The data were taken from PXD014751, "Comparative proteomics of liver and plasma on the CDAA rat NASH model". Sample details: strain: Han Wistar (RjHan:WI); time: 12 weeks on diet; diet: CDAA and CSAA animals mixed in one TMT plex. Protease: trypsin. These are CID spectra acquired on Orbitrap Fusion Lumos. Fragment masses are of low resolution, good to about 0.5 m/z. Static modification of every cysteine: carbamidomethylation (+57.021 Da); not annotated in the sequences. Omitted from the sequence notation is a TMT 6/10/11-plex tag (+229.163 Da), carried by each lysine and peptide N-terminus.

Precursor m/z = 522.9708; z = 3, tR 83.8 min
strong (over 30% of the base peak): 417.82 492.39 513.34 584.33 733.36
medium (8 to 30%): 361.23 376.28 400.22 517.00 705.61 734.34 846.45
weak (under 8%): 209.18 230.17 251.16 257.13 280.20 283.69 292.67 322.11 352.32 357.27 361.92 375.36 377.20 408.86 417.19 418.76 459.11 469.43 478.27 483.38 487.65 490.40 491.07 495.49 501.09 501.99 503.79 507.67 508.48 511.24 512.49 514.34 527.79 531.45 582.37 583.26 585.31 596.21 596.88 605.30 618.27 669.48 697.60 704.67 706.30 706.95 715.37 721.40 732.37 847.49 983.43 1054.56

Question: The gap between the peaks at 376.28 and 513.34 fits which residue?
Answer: Observed difference: 137.06. Matching residue: histidine (H). Residue mass: 137.06.

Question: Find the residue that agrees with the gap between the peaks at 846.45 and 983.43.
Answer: For a gap of 136.98, the match is histidine (H), with residue mass 137.06.

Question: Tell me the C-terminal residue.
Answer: Lysine, symbol K.

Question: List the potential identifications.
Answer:
- STLSDLHAHK [almost certain, 99%]

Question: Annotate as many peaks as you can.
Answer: 257.13 = y2++, 292.67 = y3++, 361.23 = y4++, 376.28 = y1, 377.20 = y1 isotope, 400.22 = b2-H2O, 417.82 = y5++, 492.39 = b7++, 513.34 = y2, 514.34 = y2 isotope, 517.00 = parent-H2O+++, 527.79 = b8++, 584.33 = y3, 585.31 = y3 isotope, 596.21 = b9++, 733.36 = b5, 734.34 = b5 isotope, 846.45 = b6, 847.49 = b6 isotope, 983.43 = b7, 1054.56 = b8

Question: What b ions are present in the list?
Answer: b5, b6, b7, b8 and b9.

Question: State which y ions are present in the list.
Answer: y1, y2, y3, y4 and y5.

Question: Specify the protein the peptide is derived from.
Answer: Hemoglobin subunit alpha-1/2 (Hba1, P01946), residues 82 to 91; it is shared, with other genes numbering 4.

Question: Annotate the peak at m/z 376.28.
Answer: It is y1 at m/z 376.28: the last residue (K), charge 1+.